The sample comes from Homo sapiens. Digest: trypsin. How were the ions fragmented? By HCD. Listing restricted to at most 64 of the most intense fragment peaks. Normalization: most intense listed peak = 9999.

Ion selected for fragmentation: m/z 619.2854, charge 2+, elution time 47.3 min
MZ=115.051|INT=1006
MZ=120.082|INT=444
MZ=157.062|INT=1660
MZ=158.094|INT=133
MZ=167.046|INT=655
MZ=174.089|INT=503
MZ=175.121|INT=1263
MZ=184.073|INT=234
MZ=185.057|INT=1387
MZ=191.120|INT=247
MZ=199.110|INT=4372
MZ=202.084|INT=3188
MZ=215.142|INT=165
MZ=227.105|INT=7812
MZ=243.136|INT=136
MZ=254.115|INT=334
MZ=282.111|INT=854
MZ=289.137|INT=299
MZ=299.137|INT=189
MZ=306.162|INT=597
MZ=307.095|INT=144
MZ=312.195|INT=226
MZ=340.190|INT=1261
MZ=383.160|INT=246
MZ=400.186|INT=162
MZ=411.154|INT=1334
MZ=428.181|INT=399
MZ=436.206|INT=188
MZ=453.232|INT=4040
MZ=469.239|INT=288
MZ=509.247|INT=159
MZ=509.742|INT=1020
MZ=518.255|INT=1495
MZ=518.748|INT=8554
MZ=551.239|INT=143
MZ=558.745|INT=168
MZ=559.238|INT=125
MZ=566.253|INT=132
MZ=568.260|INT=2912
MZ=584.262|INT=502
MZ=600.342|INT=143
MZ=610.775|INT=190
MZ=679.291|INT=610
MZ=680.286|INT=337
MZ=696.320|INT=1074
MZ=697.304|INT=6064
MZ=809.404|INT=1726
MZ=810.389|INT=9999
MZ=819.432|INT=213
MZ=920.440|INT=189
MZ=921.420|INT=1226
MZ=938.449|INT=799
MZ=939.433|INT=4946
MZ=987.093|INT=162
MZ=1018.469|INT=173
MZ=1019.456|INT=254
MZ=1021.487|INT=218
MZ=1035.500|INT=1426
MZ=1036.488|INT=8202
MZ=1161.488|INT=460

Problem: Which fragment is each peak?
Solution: 175.121 [y(1) +R], 306.162 [y(2) +M], 453.232 [y(3) +F], 568.260 [y(4) +D], 697.304 [y(5) +Q(deam)], 810.389 [y(6) +I], 939.433 [y(7) +E], 1036.488 [y(8) +P], 518.748 [y(8)++], 202.084 [b(2) +SN], 299.137 [b(3) +P], 428.181 [b(4) +E], 158.094 [y(1)-NH3], 289.137 [y(2)-NH3], 436.206 [y(3)-NH3], 551.239 [y(4)-NH3], 679.291 [y(5)-H2O], 921.420 [y(7)-H2O], 1018.469 [y(8)-H2O], 1019.456 [y(8)-NH3], 509.742 [y(8)-H2O++], 184.073 [b(2)-H2O], 185.057 [b(2)-NH3], 282.111 [b(3)-NH3], 411.154 [b(4)-NH3], 174.089 [a(2)], 400.186 [a(4)], 610.775 [precursor-NH3++], 199.110 [int(PE-CO)], 215.142 [int(EI-CO)], 227.105 [int(PE)], 243.136 [int(EI)], 340.190 [int(PEI)], 584.262 [int(PEIQ(deam)D)], 120.082 [imm. F]

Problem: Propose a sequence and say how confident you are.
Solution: SNPEIQ(deam)DFMR - near certain

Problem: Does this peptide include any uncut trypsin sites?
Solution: Count: 0.

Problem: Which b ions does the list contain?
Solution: b2, b3 and b4.